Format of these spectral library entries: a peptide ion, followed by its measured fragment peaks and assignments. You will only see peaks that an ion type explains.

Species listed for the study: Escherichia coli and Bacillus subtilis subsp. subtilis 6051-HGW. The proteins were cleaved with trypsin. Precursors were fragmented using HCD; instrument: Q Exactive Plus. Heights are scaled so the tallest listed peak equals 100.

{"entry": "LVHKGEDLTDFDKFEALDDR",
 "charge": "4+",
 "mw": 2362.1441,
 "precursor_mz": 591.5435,
 "masses": [290.146,185.164,718.335,865.403,589.294,175.119,628.303,736.341,497.264,518.259,685.819,405.175,213.160,488.250,779.409,266.160,390.207,244.129,717.675,567.257,993.500,217.082,452.225,302.098,664.385,792.884],
 "heights": [100,72,66,54,51,40,33,32,28,27,25,25,13,13,12,12,12,11,11,11,10,9,8,8,8,8],
 "annotation": ["y2","a2","y6","y7","y5","y1","y10^2","y12^2","b9^2","y4","y11^2","y3","b2","y8-H2O^2","b7","HK internal","b7^2","DK internal","y18^3","y14^3","y8","TD internal","HKGE internal","GED internal","b6","y13^2"]}
Estimated probability: 0.99

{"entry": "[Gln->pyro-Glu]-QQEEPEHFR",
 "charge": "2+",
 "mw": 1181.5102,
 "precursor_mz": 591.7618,
 "masses": [685.341,240.098,343.174,459.248,369.140,322.188,84.045,175.119,398.690,241.082,352.115,231.098,259.092,102.055,212.103,588.284,814.379,463.210,582.758,583.247,223.070],
 "heights": [100,61,28,24,22,21,18,15,14,13,13,13,13,11,11,11,10,9,5,5,4],
 "annotation": ["y5","b2","y5^2","y3","b3","y2","a1","y1","y6-H2O^2","EE-H2O internal","b3-NH3","EE-CO internal","EE internal","E immonium","a2","y4","y6","y7-H2O^2","p-H2O^2","p-NH3^2","b2-NH3"]}
Estimated probability: 0.99

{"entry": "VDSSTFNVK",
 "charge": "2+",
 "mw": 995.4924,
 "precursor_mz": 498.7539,
 "masses": [72.081,215.102,187.108,782.405,84.081,695.368,129.102,897.428,147.113,120.081,608.338,507.294,130.086,360.224,246.182,88.040,203.067,262.117],
 "heights": [100,35,23,19,10,9,9,9,8,7,7,6,3,3,3,2,2,2],
 "annotation": ["V immonium","b2","a2","y7","K-NH3 immonium","y6","y1-H2O","y8","y1","F immonium","y5","y4","y1-NH3","y3","y2","D immonium","DS internal","FN internal"]}
Estimated probability: 0.99

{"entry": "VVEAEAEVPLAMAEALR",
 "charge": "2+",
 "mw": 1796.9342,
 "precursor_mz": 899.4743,
 "masses": [971.534,1070.598,1199.648,1270.685,728.350,171.149,300.155,199.144,1399.732,328.187,528.269,399.224,330.131,599.304,429.198,201.087,1470.777,401.165,229.118,312.118,183.077,690.363,359.239,175.119,282.181],
 "heights": [100,20,19,19,15,15,12,12,11,11,10,10,8,7,7,6,6,6,5,3,3,2,2,2,2],
 "annotation": ["y9","y10","y11","y12","b7","a2","VEA internal","b2","y13","b3","b5","b4","EAE internal","b6","VEAE internal","EA internal","y14","EAEA internal","VE internal","EAE-H2O internal","EA-H2O internal","y6","y3","y1","PLA internal"]}
Estimated probability: 0.99